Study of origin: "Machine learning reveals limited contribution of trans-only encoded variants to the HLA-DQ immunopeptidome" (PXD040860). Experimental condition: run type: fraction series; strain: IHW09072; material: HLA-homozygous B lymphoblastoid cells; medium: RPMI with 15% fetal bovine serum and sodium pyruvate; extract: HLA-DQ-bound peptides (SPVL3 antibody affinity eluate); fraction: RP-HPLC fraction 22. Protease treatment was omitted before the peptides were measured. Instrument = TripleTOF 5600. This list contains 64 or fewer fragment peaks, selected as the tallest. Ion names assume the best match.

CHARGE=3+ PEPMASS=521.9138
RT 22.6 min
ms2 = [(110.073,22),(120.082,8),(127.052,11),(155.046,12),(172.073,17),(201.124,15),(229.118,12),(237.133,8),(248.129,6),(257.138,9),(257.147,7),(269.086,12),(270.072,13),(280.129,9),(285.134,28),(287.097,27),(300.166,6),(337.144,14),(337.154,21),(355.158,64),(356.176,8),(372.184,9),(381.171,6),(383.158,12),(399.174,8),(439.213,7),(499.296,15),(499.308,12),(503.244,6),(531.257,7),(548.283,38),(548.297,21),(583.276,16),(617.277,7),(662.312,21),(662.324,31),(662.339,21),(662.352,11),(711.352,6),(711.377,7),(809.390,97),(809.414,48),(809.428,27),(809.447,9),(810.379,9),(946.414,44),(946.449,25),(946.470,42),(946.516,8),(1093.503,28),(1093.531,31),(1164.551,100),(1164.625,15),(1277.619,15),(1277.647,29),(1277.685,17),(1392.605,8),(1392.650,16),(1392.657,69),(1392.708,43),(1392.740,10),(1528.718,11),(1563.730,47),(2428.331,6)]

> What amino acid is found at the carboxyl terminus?
E (glutamate).

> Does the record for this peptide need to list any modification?
No, there is none to report.

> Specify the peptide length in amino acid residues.
13 residues in total.

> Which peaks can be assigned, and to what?
548.283 = y4, 662.324 = y5, 809.390 = y6, 946.449 = y7, 1093.531 = y8, 1164.551 = y9, 1277.647 = y10, 1392.657 = y11, 172.073 = b2, 287.097 = b3, 531.257 = y4-17, 155.046 = b2-17, 269.086 = b3-18, 270.072 = b3-17, 383.158 = b4-17, 1563.730 = prec, 201.124 = int. DI-28, 229.118 = int. DI, 257.138 = int. FH-28, 285.134 = int. FH, 399.174 = int. HFN, 110.073 = immonium H, 120.082 = immonium F

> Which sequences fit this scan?
GNDIAFHFNPRFE
ID confidence: 99%

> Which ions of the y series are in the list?
y4, y5, y6, y7, y8, y9, y10 and y11.

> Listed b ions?
b2 and b3.

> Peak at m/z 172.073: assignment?
Peak at m/z 172.073, assigned b2: the first 2 residues (GN), charge 1+.